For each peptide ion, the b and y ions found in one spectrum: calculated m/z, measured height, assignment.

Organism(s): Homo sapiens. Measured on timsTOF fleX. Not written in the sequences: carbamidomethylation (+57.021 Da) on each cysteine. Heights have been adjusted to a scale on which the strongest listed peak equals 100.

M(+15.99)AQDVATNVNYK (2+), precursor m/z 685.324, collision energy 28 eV
219.080,100 = b2;
523.287,75 = y4;
561.234,92 = b5;
637.330,71 = y5;
733.319,80 = b7;
738.378,71 = y6;
809.415,93 = y7;
908.484,62 = y8;
946.430,55 = b9;
1023.511,34 = y9

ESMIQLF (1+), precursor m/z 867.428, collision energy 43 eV
348.122,22 = b3;
407.229,53 = y3;
461.206,53 = b4;
520.313,28 = y4;
589.265,100 = b5;
702.349,69 = b6

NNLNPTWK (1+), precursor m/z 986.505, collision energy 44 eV
456.220,70 = b4;
531.293,100 = y4;
645.336,89 = y5;
654.321,91 = b6;
840.400,19 = b7

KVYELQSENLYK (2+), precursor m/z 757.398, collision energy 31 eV
520.277,29 = b4;
537.303,49 = y4;
633.361,31 = b5;
753.378,41 = y6;
761.419,49 = b6;
881.436,49 = y7;
994.520,43 = y8;
1091.537,100 = b9;
1286.626,24 = y10

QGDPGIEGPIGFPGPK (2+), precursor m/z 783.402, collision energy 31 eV
398.240,68 = y4;
455.188,100 = b5;
568.273,88 = b6;
602.330,69 = y6;
697.315,26 = b7;
754.337,26 = b8;
812.466,69 = y8;
869.488,60 = y9;
964.473,80 = b10;
998.531,29 = y10;
1111.615,51 = y11;
1168.563,43 = b12;
1265.689,24 = y13

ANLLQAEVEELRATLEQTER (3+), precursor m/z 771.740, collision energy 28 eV
299.171,46 = b3;
405.209,26 = y3;
412.255,41 = b4;
540.314,28 = b5;
552.294,13 = y9++;
611.351,21 = b6;
683.870,100 = b12++;
719.388,42 = b13++;
737.878,49 = y12++;
740.394,28 = b7;
775.394,18 = y6;
787.413,40 = y13++;
851.934,40 = y14++;
876.442,38 = y7;
887.453,38 = y15++;
951.482,43 = y16++;
1008.024,49 = y17++;
1064.566,40 = y18++;
1097.547,30 = b10

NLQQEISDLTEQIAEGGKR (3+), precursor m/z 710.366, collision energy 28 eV
228.134,47 = b2;
356.193,53 = b3;
417.257,23 = y4;
429.743,33 = y8++;
484.251,50 = b4;
544.788,43 = y10++;
546.299,33 = y5;
601.330,31 = y11++;
613.294,28 = b5;
617.337,31 = y6;
658.844,36 = y12++;
702.360,76 = y13++;
726.378,30 = b6;
730.421,34 = y7;
758.902,89 = y14++;
823.423,42 = y15++;
858.479,13 = y8;
887.453,100 = y16++;
928.437,25 = b8;
951.482,55 = y17++;
987.522,20 = y9;
1041.521,5 = b9;
1088.569,25 = y10;
1142.569,15 = b10;
1403.713,13 = y13

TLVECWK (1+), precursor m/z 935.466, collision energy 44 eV
314.207,53 = b3;
443.250,100 = b4;
493.223,11 = y3;
603.281,68 = b5;
622.265,68 = y4;
789.360,61 = b6

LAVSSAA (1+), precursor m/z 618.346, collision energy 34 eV
248.124,80 = y3;
284.197,42 = b3;
335.156,100 = y4;
371.229,81 = b4;
434.225,49 = y5;
458.261,27 = b5;
505.262,80 = y6;
529.298,82 = b6

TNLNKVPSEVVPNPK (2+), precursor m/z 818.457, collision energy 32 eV
329.182,100 = b3;
443.225,56 = b4;
455.261,66 = y4;
670.388,77 = b6;
966.525,57 = y9;
1082.584,40 = b10;
1181.652,27 = b11

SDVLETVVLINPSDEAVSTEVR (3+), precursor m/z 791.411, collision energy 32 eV
274.187,14 = y2;
302.135,32 = b3;
345.693,30 = y6++;
403.230,15 = y3;
415.219,28 = b4;
445.733,13 = y8++;
503.246,17 = y9++;
504.278,29 = y4;
544.261,24 = b5;
546.762,16 = y10++;
591.310,78 = y5;
595.288,100 = y11++;
645.309,29 = b6;
652.310,51 = y12++;
690.378,46 = y6;
708.852,19 = y13++;
744.377,35 = b7;
761.415,35 = y7;
765.394,51 = y14++;
814.928,22 = y15++;
843.446,28 = b8;
864.462,18 = y16++;
890.458,23 = y8;
914.986,20 = y17++;
956.530,42 = b9;
979.508,20 = y18++;
1005.485,19 = y9;
1036.050,14 = y19++;
1069.614,9 = b10;
1085.584,14 = y20++;
1092.517,13 = y10;
1183.657,19 = b11;
1189.570,24 = y11;
1280.710,7 = b12;
1303.612,16 = y12;
1416.697,11 = y13;
1529.781,6 = y14

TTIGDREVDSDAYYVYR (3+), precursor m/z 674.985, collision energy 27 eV
437.251,69 = y3;
595.270,100 = b11++;
600.314,30 = y4;
630.789,52 = b12++;
763.377,45 = y5;
793.852,58 = b14++;
834.414,32 = y6;
854.384,59 = y14++;
910.926,38 = y15++;
1260.570,16 = b12

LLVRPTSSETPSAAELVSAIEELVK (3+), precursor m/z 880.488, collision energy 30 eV
246.181,45 = y2;
359.265,39 = y3;
482.345,45 = b4;
488.308,60 = y4;
542.803,47 = b10++;
615.353,60 = y11++;
617.350,51 = y5;
634.846,62 = b12++;
670.364,84 = b13++;
705.883,89 = b14++;
729.906,7 = y14++;
730.435,61 = y6;
770.404,85 = b15++;
778.432,69 = y15++;
801.472,85 = y7;
826.946,100 = b16++;
876.481,94 = b17++;
888.504,74 = y8;
893.478,30 = y17++;
919.997,52 = b18++;
983.552,38 = b9;
987.572,60 = y9;
1012.057,41 = b20++;
1076.578,67 = b21++;
1084.600,64 = b10;
1100.656,62 = y10;
1141.100,40 = b22++;
1229.699,17 = y11;
1247.176,64 = b24++;
1652.885,19 = b16

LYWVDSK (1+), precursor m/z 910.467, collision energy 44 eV
349.172,46 = y3;
448.240,100 = y4;
634.320,51 = y5;
677.329,51 = b5;
764.361,70 = b6;
797.383,41 = y6